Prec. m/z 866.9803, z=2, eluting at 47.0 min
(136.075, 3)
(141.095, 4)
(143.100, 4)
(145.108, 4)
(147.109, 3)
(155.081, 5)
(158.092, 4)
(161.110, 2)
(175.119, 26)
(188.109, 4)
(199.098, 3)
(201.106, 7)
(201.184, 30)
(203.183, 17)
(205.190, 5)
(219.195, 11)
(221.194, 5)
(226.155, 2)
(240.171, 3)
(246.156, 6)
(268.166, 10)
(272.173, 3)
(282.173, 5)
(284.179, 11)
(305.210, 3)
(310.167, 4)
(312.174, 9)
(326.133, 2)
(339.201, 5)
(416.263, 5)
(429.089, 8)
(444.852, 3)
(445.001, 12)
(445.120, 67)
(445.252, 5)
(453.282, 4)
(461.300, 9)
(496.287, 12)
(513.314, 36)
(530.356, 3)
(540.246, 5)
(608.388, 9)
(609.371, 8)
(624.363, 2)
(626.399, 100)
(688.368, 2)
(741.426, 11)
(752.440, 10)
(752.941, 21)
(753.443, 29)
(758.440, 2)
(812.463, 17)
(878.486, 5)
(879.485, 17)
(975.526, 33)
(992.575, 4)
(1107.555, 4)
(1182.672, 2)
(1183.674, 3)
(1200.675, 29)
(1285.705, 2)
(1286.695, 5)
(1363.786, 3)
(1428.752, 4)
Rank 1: (+42.01)-ADPK(+304.21)YADLPGIAR
Posterior probability: 99%
Calculated mass: 1731.9462 Da; Matched intensity: 53%; Bond coverage: 10 of 12; Residues the ladder does not order: A1-D2, G10-I11
Explained peaks: 136.08 imm Y, 155.08 internal PG, 158.09 y1-NH3+, 175.12 y1+, 246.16 y2+, 268.17 internal LPG, 305.21 tag ion, 326.13 b3+, 339.20 internal PGIA, 416.26 y4+, 496.29 y5-NH3+, 513.31 y5+, 530.36 internal PK(+304.21), 609.37 y6-NH3+, 626.40 y6+, 741.43 y7+, 752.94 y11++, 753.44 y11++ isotope, 758.44 b4+, 812.46 y8+, 879.49 internal PK(+304.21)YAD, 975.53 y9+, 992.58 internal PK(+304.21)YADL, 1107.56 b7+

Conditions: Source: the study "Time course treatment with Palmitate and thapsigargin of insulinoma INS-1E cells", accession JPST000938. organism=Rattus rattus. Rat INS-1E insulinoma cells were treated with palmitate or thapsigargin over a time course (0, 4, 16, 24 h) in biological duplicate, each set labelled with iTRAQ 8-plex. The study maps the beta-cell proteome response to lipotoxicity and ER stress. Experimental condition: material: INS-1E insulinoma cells; strain: INS-1E. The protease used was trypsin. Instrument: LTQ Orbitrap Velos (fragmentation by HCD).